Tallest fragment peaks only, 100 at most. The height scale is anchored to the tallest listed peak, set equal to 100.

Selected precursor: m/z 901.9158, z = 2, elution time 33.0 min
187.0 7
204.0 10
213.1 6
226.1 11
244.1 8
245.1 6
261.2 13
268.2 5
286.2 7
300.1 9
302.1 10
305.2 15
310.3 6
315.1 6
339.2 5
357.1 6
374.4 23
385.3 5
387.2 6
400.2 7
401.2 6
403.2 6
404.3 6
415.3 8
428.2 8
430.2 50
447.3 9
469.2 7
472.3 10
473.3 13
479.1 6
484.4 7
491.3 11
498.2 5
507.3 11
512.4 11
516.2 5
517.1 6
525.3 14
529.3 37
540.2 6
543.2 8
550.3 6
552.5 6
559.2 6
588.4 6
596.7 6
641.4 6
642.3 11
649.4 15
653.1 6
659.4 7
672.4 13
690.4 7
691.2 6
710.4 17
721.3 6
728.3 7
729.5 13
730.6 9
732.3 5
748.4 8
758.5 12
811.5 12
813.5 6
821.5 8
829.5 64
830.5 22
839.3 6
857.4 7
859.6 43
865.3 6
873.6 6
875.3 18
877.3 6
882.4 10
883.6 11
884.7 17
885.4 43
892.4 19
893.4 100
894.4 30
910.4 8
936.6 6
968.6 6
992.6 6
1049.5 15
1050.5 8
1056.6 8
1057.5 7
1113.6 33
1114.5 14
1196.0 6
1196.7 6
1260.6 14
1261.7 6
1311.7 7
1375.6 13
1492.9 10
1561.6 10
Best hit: AGLGEDFGYPM[Oxidation]GTSVTGK [0.99]
Mods: oxidation on M11; Molecular formula: C78H119N19O28S; Mass error: -1.2 ppm; Explained intensity: 34%; Bond coverage: 11 of 17
Peak identities:
  187.0 y2-NH3
  204.0 y2
  305.2 y3
  387.2 y4-NH3
  400.2 a5
  404.3 y4
  428.2 b5
  447.3 y9++
  473.3 y5-H2O
  491.3 y5
  525.3 b6-H2O
  543.2 b6
  649.4 y7
  672.4 b7-H2O
  690.4 b7
  882.4 a9
  892.4 b9-H2O
  893.4 y9
  894.4 y9 13C
  910.4 b9
  1056.6 y10
  1057.5 y10 13C
  1113.6 y11
  1114.5 y11 13C
  1260.6 y12
  1261.7 y12 13C
  1375.6 y13
  1561.6 y15

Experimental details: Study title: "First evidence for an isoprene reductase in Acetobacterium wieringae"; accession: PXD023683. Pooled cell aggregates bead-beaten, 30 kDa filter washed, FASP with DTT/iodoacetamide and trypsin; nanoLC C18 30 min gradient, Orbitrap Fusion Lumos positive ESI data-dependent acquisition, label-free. The sample: organism: enrichment culture (Acetobacterium wieringae and Comamonas sp.); material: cells; medium: H2/bicarbonate minimal medium; treatment: no isoprene; time: 10 days. The protease used was trypsin. Note that the data were acquired on Orbitrap Fusion Lumos with HCD fragmentation. Fragment m/z values are accurate only to about 0.5.